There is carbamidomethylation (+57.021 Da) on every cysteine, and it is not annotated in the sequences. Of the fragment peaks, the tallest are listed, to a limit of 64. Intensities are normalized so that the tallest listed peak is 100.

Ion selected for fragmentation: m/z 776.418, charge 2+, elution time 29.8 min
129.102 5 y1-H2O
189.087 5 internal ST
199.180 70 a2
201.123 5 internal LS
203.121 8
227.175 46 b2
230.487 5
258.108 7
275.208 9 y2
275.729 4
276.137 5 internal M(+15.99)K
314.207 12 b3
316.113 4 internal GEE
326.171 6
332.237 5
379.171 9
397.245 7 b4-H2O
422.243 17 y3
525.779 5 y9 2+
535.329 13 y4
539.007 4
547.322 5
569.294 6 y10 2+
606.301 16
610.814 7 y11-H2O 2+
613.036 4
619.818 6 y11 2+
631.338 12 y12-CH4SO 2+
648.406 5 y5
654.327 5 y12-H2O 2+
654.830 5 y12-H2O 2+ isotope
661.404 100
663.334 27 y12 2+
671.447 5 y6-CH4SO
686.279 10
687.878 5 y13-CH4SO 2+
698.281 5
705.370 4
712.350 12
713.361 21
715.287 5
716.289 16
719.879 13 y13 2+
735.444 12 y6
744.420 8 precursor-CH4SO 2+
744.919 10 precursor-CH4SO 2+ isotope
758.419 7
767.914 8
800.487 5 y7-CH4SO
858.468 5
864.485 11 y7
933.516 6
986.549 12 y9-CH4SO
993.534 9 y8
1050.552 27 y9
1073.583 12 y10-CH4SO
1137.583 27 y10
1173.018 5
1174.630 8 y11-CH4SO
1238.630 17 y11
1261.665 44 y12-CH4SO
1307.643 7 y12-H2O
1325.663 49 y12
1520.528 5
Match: ILSTSGEESLIM(+15.99)KK
ID confidence: 0.99
Also possible: n/a
Elemental formula: C66H118N16O24S
Share of listed intensity explained: 66%
Bonds covered: 12 of 13
Source protein: Transcriptional regulator MraZ (mraZ, A0A2M8TW90)
Species: Prevotella intermedia

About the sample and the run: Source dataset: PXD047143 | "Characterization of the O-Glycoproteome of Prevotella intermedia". Species: Prevotella intermedia ATCC 25611 = DSM 20706. Conditions of this sample: strain: ATCC 25611. The digest was prepared with trypsin. Spectrometer: Orbitrap Fusion Lumos.